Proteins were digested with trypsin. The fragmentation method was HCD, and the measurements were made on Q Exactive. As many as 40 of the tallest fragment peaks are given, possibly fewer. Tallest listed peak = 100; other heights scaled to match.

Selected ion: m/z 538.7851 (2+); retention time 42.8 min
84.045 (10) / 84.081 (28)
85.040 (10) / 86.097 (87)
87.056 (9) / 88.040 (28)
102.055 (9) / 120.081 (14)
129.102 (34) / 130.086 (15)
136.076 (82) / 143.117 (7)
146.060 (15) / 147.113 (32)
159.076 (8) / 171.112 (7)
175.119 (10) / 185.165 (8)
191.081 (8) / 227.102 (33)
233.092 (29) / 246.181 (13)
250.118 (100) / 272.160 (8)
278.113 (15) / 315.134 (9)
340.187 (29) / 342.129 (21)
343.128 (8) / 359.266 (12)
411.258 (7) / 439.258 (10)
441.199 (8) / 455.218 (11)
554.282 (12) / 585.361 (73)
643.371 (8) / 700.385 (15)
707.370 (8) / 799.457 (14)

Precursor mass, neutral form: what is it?
1075.556 Da, calculated as (m/z − 1.00728) × 2.

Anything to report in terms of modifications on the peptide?
Modifications to report: none.

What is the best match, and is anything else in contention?
NYVDPEIVK 0.99

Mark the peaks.
250.118	a_2
86.097	L/I immonium
136.076	Y immonium
585.361	y_5
129.102	y_1-H2O
227.102	internal PE
147.113	y_1
340.187	internal PEI
88.040	D immonium
84.081	K-NH3 immonium
342.129	internal DPE
130.086	y_1-NH3
700.385	y_6
278.113	b_2
799.457	y_7
246.181	y_2
359.266	y_3
455.218	internal DPEI
84.045	E-H2O immonium
439.258	internal PEIV
87.056	a_1
102.055	E immonium
441.199	internal VDPE

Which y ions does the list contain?
y1, y2, y3, y5, y6 and y7.